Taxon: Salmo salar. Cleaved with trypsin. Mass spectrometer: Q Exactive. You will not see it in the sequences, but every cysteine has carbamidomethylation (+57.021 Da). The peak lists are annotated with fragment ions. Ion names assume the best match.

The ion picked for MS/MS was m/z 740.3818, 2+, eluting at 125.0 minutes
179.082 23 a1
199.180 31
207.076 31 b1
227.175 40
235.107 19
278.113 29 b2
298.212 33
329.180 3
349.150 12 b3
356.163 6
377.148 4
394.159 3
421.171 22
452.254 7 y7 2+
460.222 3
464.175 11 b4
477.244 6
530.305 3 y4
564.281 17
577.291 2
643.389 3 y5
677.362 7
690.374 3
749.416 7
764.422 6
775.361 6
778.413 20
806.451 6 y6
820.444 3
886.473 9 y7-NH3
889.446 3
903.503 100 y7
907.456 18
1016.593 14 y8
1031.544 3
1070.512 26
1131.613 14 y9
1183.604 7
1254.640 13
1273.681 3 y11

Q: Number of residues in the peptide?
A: Its length is 12 residues.

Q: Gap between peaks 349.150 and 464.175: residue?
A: Subtraction gives 115.025, which matches the residue mass of aspartate (D) (115.027).

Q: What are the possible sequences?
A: (carb)-YAADIPYLQNLR - 90%